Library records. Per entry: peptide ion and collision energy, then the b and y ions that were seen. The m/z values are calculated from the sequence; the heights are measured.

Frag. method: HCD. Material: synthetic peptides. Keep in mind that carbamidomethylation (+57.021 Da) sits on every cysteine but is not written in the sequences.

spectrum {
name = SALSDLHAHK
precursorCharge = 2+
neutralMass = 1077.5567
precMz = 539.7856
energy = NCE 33
mass | Abundance [%] | label
----- | ----- | -----
147.113 | 57.0 | y1
159.076 | 76.0 | b2
272.160 | 26.0 | b3
284.172 | 27.0 | y2
303.180 | 2.0 | y5^2+
355.209 | 25.0 | y3
359.193 | 6.0 | b4
360.693 | 5.0 | y6^2+
404.209 | 26.0 | y7^2+
460.751 | 60.0 | y8^2+
474.219 | 2.0 | b5
492.268 | 24.0 | y4
496.270 | 17.0 | y9^2+
605.352 | 27.0 | y5
720.379 | 28.0 | y6
795.400 | 7.0 | b8
807.411 | 100.0 | y7
920.495 | 37.0 | y8
932.458 | 8.0 | b9
991.532 | 2.0 | y9
}

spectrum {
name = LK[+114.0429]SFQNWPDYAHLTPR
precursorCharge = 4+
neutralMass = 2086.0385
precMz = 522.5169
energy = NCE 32
mass | Abundance [%] | label
----- | ----- | -----
175.119 | 4.0 | y1
272.172 | 8.0 | y2
312.185 | 9.0 | y5^2+
347.703 | 3.0 | y6^2+
356.229 | 8.0 | b2
357.186 | 9.0 | y9^3+
359.698 | 2.0 | b5^2+
373.219 | 12.0 | y3
429.235 | 11.0 | y7^2+
443.261 | 3.0 | b3
486.303 | 17.0 | y4
486.749 | 14.0 | y8^2+
509.759 | 2.0 | b7^2+
535.275 | 100.0 | y9^2+
590.330 | 6.0 | b4
623.362 | 23.0 | y5
628.315 | 5.0 | y10^2+
694.399 | 14.0 | y6
697.330 | 4.0 | b10^2+
718.388 | 9.0 | b5
832.431 | 17.0 | b6
857.463 | 10.0 | y7
972.490 | 9.0 | y8
1069.542 | 8.0 | y9
}

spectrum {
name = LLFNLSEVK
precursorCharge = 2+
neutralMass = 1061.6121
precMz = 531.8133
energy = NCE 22
mass | Abundance [%] | label
----- | ----- | -----
147.113 | 4.0 | y1
227.175 | 48.0 | b2
246.181 | 4.0 | y2
374.244 | 4.0 | b3
375.224 | 1.0 | y3
418.729 | 11.0 | y7^2+
462.256 | 9.0 | y4
475.271 | 5.0 | y8^2+
488.287 | 2.0 | b4
575.340 | 6.0 | y5
601.371 | 2.0 | b5
689.383 | 16.0 | y6
836.451 | 100.0 | y7
916.514 | 1.0 | b8
949.535 | 9.0 | y8
}

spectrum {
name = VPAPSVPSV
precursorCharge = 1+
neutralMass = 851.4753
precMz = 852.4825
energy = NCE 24
mass | Abundance [%] | label
----- | ----- | -----
197.128 | 1.0 | b2
268.166 | 2.0 | b3
302.171 | 13.0 | y3
365.218 | 3.0 | b4
401.239 | 2.0 | y4
452.250 | 10.0 | b5
551.319 | 100.0 | b6
585.324 | 30.0 | y6
648.372 | 2.0 | b7
656.361 | 5.0 | y7
735.404 | 3.0 | b8
753.414 | 7.0 | y8
}

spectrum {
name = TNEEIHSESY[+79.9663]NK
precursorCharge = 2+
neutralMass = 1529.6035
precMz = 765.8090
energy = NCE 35
mass | Abundance [%] | label
----- | ----- | -----
147.113 | 17.0 | y1
216.098 | 87.0 | b2
261.156 | 33.0 | y2
345.140 | 57.0 | b3
472.679 | 18.0 | y7^2+
474.183 | 45.0 | b4
591.217 | 40.0 | y4
658.264 | 15.0 | y10^2+
724.326 | 12.0 | b6
807.292 | 100.0 | y6
944.351 | 92.0 | y7
1057.435 | 17.0 | y8
}

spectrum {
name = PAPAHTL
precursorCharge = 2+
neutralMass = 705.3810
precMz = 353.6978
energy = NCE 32
mass | Abundance [%] | label
----- | ----- | -----
132.102 | 13.8 | y1
169.097 | 100.0 | b2
233.150 | 24.5 | y2
237.627 | 26.6 | b5^2+
266.150 | 5.3 | b3
269.653 | 12.8 | y5^2+
288.150 | 11.7 | b6^2+
337.187 | 24.5 | b4
370.208 | 56.4 | y3
441.246 | 13.8 | y4
474.246 | 4.3 | b5
538.298 | 41.5 | y5
609.336 | 22.3 | y6
}

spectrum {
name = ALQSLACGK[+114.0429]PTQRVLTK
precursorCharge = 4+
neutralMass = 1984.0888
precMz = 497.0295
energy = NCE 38
mass | Abundance [%] | label
----- | ----- | -----
147.113 | 34.0 | y1
185.128 | 24.0 | b2
248.160 | 26.0 | y2
313.187 | 4.0 | b3
361.245 | 5.0 | y3
400.219 | 6.0 | b4
471.790 | 37.0 | y8^2+
592.859 | 7.0 | y9^2+
616.414 | 11.0 | y5
621.370 | 21.0 | y10^2+
701.385 | 30.0 | y11^2+
736.904 | 25.0 | y12^2+
744.473 | 8.0 | y6
793.446 | 6.0 | y13^2+
845.520 | 12.0 | y7
942.573 | 100.0 | y8
1241.732 | 5.0 | y10
}

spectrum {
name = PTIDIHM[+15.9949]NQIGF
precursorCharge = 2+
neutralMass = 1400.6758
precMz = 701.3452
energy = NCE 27
mass | Abundance [%] | label
----- | ----- | -----
166.086 | 11.0 | y1
199.108 | 16.0 | b2
223.108 | 14.0 | y2
312.192 | 2.0 | b3
336.192 | 6.0 | y3
427.219 | 14.0 | b4
469.724 | 7.0 | b8^2+
533.753 | 100.0 | b9^2+
540.303 | 8.0 | b5
590.295 | 24.0 | b10^2+
618.806 | 13.0 | b11^2+
677.362 | 5.0 | b6
725.329 | 1.0 | y6
824.397 | 4.0 | b7
862.388 | 5.0 | y7
938.440 | 5.0 | b8
975.472 | 3.0 | y8
1066.499 | 17.0 | b9
1090.499 | 5.0 | y9
1179.583 | 3.0 | b10
1203.583 | 5.0 | y10
1236.604 | 2.0 | b11
1304.630 | 3.0 | y11
}

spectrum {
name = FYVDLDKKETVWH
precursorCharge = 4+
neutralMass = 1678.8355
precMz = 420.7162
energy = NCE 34
mass | Abundance [%] | label
----- | ----- | -----
156.077 | 100.0 | y1
311.139 | 9.0 | b2
342.156 | 32.0 | y2
385.877 | 1.0 | y9^3+
400.208 | 2.0 | y6^2+
441.224 | 4.0 | y3
464.256 | 13.0 | y7^2+
521.769 | 7.0 | y8^2+
525.234 | 1.0 | b4
542.272 | 4.0 | y4
578.311 | 7.0 | y9^2+
635.825 | 17.0 | y10^2+
671.315 | 7.0 | y5
685.359 | 4.0 | y11^2+
799.410 | 8.0 | y6
927.505 | 2.0 | y7
1042.532 | 2.0 | y8
}

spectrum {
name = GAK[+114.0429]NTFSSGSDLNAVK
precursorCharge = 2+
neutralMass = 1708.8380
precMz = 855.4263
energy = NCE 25
mass | Abundance [%] | label
----- | ----- | -----
147.113 | 13.0 | y1
246.181 | 10.0 | y2
317.218 | 10.0 | y3
371.204 | 81.0 | b3
431.261 | 13.0 | y4
485.247 | 21.0 | b4
544.345 | 11.0 | y5
586.294 | 24.0 | b5
659.372 | 5.0 | y6
732.839 | 8.0 | b14^2+
733.363 | 34.0 | b6
746.404 | 9.0 | y7
782.374 | 18.0 | b15^2+
791.397 | 62.0 | y14^2+
803.426 | 31.0 | y8
820.395 | 14.0 | b7
826.916 | 17.0 | y15^2+
890.458 | 49.0 | y9
907.427 | 12.0 | b8
977.490 | 100.0 | y10
1124.558 | 64.0 | y11
1225.606 | 50.0 | y12
1339.649 | 71.0 | y13
1393.634 | 7.0 | b13
1464.671 | 6.0 | b14
}

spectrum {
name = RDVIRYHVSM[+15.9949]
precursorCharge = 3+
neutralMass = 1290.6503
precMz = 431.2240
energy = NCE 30
mass | Abundance [%] | label
----- | ----- | -----
166.053 | 25.0 | y1
253.085 | 27.0 | y2
272.135 | 4.0 | b2
320.698 | 5.0 | b5^2+
352.154 | 1.0 | y3
371.204 | 2.0 | b3
402.230 | 3.0 | b6^2+
470.759 | 100.0 | b7^2+
520.293 | 33.0 | b8^2+
563.809 | 18.0 | b9^2+
}

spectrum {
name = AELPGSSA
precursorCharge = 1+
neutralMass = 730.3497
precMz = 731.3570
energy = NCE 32
mass | Abundance [%] | label
----- | ----- | -----
177.087 | 2.0 | y2
201.087 | 10.0 | b2
264.119 | 5.0 | y3
314.171 | 4.0 | b3
321.140 | 2.0 | y4
418.193 | 100.0 | y5
531.277 | 11.0 | y6
555.277 | 1.0 | b6
}

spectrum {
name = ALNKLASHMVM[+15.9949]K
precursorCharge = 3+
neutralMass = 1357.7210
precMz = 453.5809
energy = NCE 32
mass | Abundance [%] | label
----- | ----- | -----
147.113 | 59.0 | y1
185.128 | 69.0 | b2
294.148 | 68.0 | y2
331.162 | 41.0 | y5^2+
374.678 | 38.0 | y6^2+
393.217 | 50.0 | y3
410.196 | 35.0 | y7^2+
418.243 | 9.0 | b8^2+
427.266 | 69.0 | b4
466.738 | 100.0 | y8^2+
524.257 | 73.0 | y4
530.786 | 35.0 | y9^2+
540.350 | 12.0 | b5
587.807 | 92.0 | y10^2+
644.349 | 19.0 | y11^2+
661.316 | 31.0 | y5
698.420 | 6.0 | b7
748.348 | 54.0 | y6
819.385 | 94.0 | y7
932.469 | 48.0 | y8
}

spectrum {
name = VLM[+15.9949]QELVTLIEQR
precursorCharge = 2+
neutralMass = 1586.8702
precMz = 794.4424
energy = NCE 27
mass | Abundance [%] | label
----- | ----- | -----
175.119 | 6.0 | y1
213.160 | 12.0 | b2
303.178 | 18.0 | y2
360.195 | 19.0 | b3
432.220 | 45.0 | y3
488.254 | 9.0 | b4
545.304 | 34.0 | y4
617.296 | 31.0 | b5
658.388 | 26.0 | y5
688.366 | 42.0 | y11^2+
730.380 | 23.0 | b6
744.908 | 8.0 | y12^2+
759.436 | 100.0 | y6
829.449 | 14.0 | b7
858.504 | 73.0 | y7
930.496 | 4.0 | b8
971.588 | 66.0 | y8
1043.581 | 4.0 | b9
1100.631 | 36.0 | y9
1156.665 | 3.0 | b10
1228.690 | 51.0 | y10
1375.725 | 9.0 | y11
}